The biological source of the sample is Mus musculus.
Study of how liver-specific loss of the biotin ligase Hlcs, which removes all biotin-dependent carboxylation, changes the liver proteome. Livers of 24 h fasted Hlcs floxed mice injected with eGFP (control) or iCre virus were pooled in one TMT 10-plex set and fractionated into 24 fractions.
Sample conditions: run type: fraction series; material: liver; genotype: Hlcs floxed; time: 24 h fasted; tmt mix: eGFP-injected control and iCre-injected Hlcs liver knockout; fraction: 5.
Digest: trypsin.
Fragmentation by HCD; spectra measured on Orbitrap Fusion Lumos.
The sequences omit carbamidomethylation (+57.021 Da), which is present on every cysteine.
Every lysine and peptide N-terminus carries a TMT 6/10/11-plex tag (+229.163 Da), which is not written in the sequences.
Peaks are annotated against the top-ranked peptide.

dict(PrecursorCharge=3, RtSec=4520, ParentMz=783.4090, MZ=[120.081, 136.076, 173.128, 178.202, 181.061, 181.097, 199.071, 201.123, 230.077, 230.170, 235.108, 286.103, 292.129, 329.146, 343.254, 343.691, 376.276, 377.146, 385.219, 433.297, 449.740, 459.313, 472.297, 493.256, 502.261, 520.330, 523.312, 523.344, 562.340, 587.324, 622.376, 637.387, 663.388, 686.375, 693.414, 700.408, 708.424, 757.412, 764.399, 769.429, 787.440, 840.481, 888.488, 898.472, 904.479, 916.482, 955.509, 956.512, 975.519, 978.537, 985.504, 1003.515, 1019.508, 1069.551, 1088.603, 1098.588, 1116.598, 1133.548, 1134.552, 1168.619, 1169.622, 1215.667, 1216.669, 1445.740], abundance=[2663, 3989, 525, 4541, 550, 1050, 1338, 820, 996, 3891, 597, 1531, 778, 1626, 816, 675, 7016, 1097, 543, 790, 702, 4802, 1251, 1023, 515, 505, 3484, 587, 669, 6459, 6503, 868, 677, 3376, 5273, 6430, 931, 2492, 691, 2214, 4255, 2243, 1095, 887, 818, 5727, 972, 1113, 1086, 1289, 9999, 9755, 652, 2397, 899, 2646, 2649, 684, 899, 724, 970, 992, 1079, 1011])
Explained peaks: {"376.276": "y(1) +K", "523.312": "y(2) +M(+15.99)", "686.375": "y(3) +Y", "343.691": "y(3)(2+)", "757.412": "y(4) +A", "904.479": "y(5) +F", "1019.508": "y(6) +D", "1133.548": "y(7) +N", "343.254": "b(1) +L", "472.297": "b(2) +E", "587.324": "b(3) +D", "700.408": "b(4) +L", "787.440": "b(5) +S", "916.482": "b(6) +E", "1003.515": "b(7) +S", "1116.598": "b(8) +I", "1215.667": "b(9) +V", "459.313": "y(2)-CH4SO", "622.376": "y(3)-CH4SO", "693.414": "y(4)-CH4SO", "840.481": "y(5)-CH4SO", "955.509": "y(6)-CH4SO", "1069.551": "y(7)-CH4SO", "1168.619": "y(8)-CH4SO", "769.429": "b(5)-H2O", "898.472": "b(6)-H2O", "985.504": "b(7)-H2O", "1098.588": "b(8)-H2O", "888.488": "a(6)", "975.519": "a(7)", "1088.603": "a(8)", "173.128": "internal-LS-CO", "201.123": "internal-LS", "230.077": "internal-ND", "235.108": "internal-AY", "329.146": "internal-VND", "377.146": "internal-NDF", "120.081": "immonium F", "136.076": "immonium Y", "230.170": "whole tag", "956.512": "y(6)-CH4SO iso1", "1134.552": "y(7) iso1", "1169.622": "y(8)-CH4SO iso1", "1216.669": "b(9) iso1"}
Matches:
#1 LEDLSESIVNDFAYM(+15.99)K: 99%
Modified residues: oxidation on M15; Precursor mass error: +1.2 ppm; Intensity explained: 85%; Source protein: Transmembrane emp24 domain-containing protein 10 (Tmed10, Q9D1D4); Location: 154-169; Protein's organism: Mus musculus